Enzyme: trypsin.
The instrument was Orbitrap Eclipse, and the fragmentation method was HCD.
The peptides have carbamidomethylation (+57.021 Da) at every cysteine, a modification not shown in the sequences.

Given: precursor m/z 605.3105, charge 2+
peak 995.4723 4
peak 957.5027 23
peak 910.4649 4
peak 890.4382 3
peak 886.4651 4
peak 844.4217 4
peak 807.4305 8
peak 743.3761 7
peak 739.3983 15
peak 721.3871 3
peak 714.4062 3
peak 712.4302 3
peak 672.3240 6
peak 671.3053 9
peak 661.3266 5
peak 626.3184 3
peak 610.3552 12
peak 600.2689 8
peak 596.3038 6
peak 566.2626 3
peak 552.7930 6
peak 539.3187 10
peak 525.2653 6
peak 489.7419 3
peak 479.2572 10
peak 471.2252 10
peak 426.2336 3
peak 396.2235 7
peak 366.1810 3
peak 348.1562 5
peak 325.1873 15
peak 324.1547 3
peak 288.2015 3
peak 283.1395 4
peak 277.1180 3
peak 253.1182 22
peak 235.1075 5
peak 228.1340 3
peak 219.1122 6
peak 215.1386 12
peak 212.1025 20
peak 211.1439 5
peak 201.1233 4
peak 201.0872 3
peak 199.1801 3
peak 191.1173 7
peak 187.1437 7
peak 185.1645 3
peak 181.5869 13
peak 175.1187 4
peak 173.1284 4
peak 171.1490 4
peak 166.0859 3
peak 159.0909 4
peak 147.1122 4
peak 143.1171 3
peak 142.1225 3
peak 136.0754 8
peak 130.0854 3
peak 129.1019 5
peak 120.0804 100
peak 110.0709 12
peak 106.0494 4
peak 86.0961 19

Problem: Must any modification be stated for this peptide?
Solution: None to report.

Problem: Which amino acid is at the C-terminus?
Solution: Serine, written S.

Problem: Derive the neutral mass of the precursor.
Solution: The neutral mass is 1208.606 Da, from (m/z − 1.00728) × 2.

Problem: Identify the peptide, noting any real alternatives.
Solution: ITPNLAEFAFS
Certainty: 99%
Not ruled out: n/a

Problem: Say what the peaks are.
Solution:
120.0804 → immonium F
957.5027 → b9
253.1182 → y2
212.1025 → int(PN)
86.0961 → immonium L/I
739.3983 → b7
325.1873 → int(PNL)
215.1386 → b2
610.3552 → b6
471.2252 → y4
539.3187 → b5
671.3053 → y6
600.2689 → y5
187.1437 → a2
191.1173 → int(FA-CO)
396.2235 → int(PNLA)
596.3038 → prec-H2O^2
525.2653 → int(PNLAE)
219.1122 → int(FA)
235.1075 → y2-H2O
348.1562 → int(AEF)
106.0494 → y1
886.4651 → b8
277.1180 → int(EF)
721.3871 → b7-H2O
324.1547 → y3
228.1340 → int(NL)
201.0872 → int(AE)
366.1810 → int(FAF)
426.2336 → b4

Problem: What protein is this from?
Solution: Alpha-1-antitrypsin (SERPINA1, P01009), residues 50 to 60.

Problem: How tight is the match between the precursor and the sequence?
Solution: Taking 605.3111 as the calculated m/z, the error equals -1.1 ppm.

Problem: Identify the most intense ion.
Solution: The m/z 120.0804 peak is immonium F, meaning the immonium ion of phenylalanine.

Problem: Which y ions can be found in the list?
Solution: y1, y2, y3, y4, y5 and y6.